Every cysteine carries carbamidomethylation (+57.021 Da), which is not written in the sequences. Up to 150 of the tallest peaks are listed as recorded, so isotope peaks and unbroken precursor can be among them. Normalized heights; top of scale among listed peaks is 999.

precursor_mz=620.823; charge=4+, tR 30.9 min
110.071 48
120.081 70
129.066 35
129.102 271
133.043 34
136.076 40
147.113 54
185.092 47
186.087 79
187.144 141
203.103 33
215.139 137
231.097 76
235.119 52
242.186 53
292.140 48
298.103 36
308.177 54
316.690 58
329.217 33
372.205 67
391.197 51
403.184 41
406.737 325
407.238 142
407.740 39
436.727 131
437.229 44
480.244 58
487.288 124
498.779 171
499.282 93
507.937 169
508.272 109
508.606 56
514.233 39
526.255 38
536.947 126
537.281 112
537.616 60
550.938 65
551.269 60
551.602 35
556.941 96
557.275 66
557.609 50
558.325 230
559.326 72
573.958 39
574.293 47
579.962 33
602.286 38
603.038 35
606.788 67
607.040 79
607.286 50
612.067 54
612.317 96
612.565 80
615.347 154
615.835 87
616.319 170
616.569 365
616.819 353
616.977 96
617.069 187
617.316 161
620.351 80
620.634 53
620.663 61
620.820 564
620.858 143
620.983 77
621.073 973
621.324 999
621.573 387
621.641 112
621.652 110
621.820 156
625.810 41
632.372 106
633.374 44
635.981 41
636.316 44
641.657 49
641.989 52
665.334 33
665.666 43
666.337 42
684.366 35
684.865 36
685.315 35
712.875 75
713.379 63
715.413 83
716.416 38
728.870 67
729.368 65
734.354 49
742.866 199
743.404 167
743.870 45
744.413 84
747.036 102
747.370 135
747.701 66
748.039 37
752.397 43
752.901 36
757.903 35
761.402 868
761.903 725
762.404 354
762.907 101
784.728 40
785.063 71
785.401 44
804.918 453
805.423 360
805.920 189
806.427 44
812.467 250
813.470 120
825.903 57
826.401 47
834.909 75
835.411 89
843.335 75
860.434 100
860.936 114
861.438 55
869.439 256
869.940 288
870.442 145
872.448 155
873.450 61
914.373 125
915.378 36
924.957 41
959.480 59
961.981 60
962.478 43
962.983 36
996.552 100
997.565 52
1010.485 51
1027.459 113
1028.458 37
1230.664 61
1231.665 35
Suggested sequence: KLSSAAGQESPGHPHPSPPAWTLK
Confidence: 99%
Other contenders: none found
Modified residues: none
Formula: C111H170N32O33
Monoisotopic mass: 2479.2608 Da
Matched intensity: 83%
Cleavages seen: 16 of 23
Fragment annotation:
621.324: precursor^4+2i
621.073: precursor^4+i
761.402: y14^2
761.903: y14^2+i
620.820: precursor^4
804.918: y15^2
621.573: precursor^4+3i
616.569: precursor-NH3^4
805.423: y15^2+i
762.404: y14^2+2i
616.819: precursor-NH3^4+i
406.737: y7^2
869.940: y16^2+i
129.102: y1-H2O
869.439: y16^2
812.467: y7
558.325: b6
742.866: b15^2
805.920: y15^2+2i
617.069: precursor-NH3^4+2i
498.779: y9^2
616.319: precursor-H2O^4
507.937: y14^3
743.404: b8
617.316: precursor-NH3^4+3i
872.448: b9
615.347: b7
870.442: y16^2+2i
407.238: y7^2+i
187.144: internal TL-CO
215.139: internal TL
747.370: y22^3+i
436.727: b9^2
536.947: y15^3
487.288: b5
813.470: y7+i
860.936: y16-H2O^2+i
537.281: y15^3+i
508.272: y14^3+i
747.036: y22^3
762.907: y14^2+3i
860.434: y16-H2O^2
996.552: y9
556.941: b17^3
499.282: y9^2+i
835.411: b17^2+i
615.835: y11^2
744.413: b8+i
715.413: y6
186.087: internal GQ
712.875: y13^2
834.909: b17^2
559.326: b6+i
785.063: y23^3+i
372.205: b8^2
557.275: b17^3+i
747.701: y22^3+2i
713.379: y13^2+i
873.450: b9+i
1230.664: y11
537.616: y15^3+2i
961.981: y18^2
959.480: b10
480.244: b10^2
825.903: b17-H2O^2
508.606: y14^3+2i
861.438: y16-H2O^2+2i
308.177: b7^2
147.113: y1
242.186: b2
235.119: internal HP
641.989: y18^3+i
557.609: b17^3+2i
641.657: y18^3
734.354: b15-NH3^2
110.071: imm(H)
292.140: internal PGH
826.401: b17-H2O^2+i
185.092: internal SP
785.401: y23^3+2i
437.229: b9^2+i
806.427: y15^2+3i
636.316: internal PSPPAW
665.666: y19^3+i
752.397: y14-H2O^2
962.478: y18^2+i
625.810: b13^2
924.957: y17-NH3^2
784.728: y23^3
407.740: y7^2+2i
716.416: y6+i
526.255: internal PGHPH
748.039: y22^3+3i
962.983: y18^2+2i
684.865: y12^2+i
752.901: y14-H2O^2+i
129.066: internal AG
684.366: y12^2
1231.665: y11+i
329.217: b3
579.962: y16^3
665.334: y19^3

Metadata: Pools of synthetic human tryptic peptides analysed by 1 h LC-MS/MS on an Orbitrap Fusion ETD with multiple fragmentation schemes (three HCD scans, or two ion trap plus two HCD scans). Fragmentation method: HCD. Origin: chemical peptide synthesis.